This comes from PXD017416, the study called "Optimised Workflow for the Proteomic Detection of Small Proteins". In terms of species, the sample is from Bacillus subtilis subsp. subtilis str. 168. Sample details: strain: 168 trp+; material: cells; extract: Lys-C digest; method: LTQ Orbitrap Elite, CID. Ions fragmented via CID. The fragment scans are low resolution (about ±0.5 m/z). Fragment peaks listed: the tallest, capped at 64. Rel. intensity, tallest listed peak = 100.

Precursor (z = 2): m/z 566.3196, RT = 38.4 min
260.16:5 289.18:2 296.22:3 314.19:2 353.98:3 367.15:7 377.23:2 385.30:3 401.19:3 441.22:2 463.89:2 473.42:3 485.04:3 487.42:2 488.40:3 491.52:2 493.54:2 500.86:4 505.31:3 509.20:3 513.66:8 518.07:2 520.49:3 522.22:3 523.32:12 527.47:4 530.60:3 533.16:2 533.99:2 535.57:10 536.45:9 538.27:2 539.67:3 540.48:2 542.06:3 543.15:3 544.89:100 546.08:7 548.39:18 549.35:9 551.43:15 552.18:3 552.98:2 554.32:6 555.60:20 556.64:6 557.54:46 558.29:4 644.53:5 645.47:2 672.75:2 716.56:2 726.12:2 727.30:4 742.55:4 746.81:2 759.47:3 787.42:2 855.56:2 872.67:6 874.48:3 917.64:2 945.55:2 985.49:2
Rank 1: MQIDK[Carbamyl]LRGK 65%
Measured neutral mass: 1130.625 Da
Peak annotations: 473.42: y4 | 644.53: y5 +K[Carbamyl] | 759.47: y6 +D | 872.67: y7 +I | 260.16: b2 +MQ | 488.40: b4 +ID | 742.55: y6-NH3 | 855.56: y7-NH3 | 557.54: precursor-H2O^2 | 645.47: y5+i